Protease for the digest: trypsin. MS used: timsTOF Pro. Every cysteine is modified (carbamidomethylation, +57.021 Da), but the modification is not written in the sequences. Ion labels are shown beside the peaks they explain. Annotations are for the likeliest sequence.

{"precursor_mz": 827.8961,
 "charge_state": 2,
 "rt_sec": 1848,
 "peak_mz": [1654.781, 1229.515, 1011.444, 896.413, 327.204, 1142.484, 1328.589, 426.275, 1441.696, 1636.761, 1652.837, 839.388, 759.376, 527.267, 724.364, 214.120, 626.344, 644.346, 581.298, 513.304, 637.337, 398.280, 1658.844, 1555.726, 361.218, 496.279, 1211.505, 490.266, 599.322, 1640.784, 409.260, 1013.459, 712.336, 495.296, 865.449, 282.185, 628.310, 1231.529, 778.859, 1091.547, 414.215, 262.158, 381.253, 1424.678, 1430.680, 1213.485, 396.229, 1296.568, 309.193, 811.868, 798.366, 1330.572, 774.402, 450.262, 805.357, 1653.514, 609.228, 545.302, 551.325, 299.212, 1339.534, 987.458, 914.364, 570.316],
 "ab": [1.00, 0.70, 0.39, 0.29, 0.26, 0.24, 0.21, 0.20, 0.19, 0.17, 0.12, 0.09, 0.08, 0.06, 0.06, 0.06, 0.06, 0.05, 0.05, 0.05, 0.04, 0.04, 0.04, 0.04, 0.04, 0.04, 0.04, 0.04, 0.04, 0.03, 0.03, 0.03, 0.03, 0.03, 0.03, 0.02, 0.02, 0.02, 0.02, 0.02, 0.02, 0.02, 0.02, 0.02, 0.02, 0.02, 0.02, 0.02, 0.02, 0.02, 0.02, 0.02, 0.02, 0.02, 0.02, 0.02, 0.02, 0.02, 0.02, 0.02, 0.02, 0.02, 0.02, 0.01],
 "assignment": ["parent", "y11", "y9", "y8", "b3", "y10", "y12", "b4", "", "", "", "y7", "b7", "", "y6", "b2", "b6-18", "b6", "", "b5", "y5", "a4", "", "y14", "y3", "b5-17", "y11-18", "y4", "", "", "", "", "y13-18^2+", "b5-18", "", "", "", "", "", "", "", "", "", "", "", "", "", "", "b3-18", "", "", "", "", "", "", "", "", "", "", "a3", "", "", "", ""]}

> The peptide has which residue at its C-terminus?
Arginine, symbol R.

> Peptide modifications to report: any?
No modifications to list.

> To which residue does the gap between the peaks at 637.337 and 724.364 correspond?
Taking the difference yields 87.027, in agreement with serine (S), residue mass 87.032.

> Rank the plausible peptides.
VNLVSMDGDSFEVSR - secure

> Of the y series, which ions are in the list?
y3, y4, y5, y6, y7, y8, y9, y10, y11, y12 and y14.

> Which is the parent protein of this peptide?
S-phase kinase-associated protein 1A (L914_09762, W2IX16), residues 21 to 35.